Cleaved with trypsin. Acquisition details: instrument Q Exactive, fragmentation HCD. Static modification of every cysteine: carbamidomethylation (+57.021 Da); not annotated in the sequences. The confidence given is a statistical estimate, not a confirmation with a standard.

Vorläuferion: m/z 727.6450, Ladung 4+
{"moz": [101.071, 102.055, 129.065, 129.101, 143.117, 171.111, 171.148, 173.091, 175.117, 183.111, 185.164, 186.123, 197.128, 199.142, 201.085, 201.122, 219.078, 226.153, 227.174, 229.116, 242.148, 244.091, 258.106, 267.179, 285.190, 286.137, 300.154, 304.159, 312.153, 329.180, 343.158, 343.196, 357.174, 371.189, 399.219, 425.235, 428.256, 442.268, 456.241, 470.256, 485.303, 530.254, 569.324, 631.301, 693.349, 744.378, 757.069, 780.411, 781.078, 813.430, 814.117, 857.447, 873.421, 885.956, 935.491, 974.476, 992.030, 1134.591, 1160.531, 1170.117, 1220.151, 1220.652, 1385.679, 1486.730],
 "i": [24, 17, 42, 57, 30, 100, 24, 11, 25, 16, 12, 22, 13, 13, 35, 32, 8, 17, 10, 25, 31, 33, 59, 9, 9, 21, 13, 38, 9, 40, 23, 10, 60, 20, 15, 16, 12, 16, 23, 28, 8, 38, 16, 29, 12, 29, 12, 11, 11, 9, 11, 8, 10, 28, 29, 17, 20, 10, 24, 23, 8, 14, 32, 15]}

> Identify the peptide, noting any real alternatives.
IGAEVVAGDILVGKVTPKGETELTPEER
How sure: 99%

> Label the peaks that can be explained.
101.071 (GA-CO internal) | 102.055 (immonium E) | 129.065 (GA internal) | 143.117 (a2) | 171.111 (b2) | 171.148 (VV-CO internal) | 173.091 (AE-CO internal) | 175.117 (y1) | 183.111 (VT-H2O internal) | 186.123 (GK internal) | 199.142 (VV internal) | 201.085 (AE internal) | 201.122 (VT internal) | 226.153 (PK internal) | 227.174 (IL internal) | 229.116 (EV internal) | 242.148 (b3) | 244.091 (AGD internal) | 258.106 (GAE internal) | 285.190 (VGK internal) | 286.137 (GDI internal) | 300.154 (AEV internal) | 304.159 (y2) | 343.158 (VAGD internal) | 343.196 (a4) | 357.174 (GAEV internal) | 371.189 (b4) | 399.219 (AEVV internal) | 470.256 (b5) | 530.254 (y4) | 569.324 (b6) | 631.301 (y5) | 693.349 (y12++) | 744.378 (y6) | 780.411 (y22+++) | 813.430 (y23+++) | 857.447 (y15++) | 873.421 (y7) | 885.956 (y16++) | 935.491 (y17++) | 974.476 (y8) | 992.030 (y18++) | 1134.591 (y21++) | 1160.531 (y10) | 1170.117 (y22++) | 1385.679 (y12) | 1486.730 (y13)

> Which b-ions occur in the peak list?
b2, b3, b4, b5 and b6.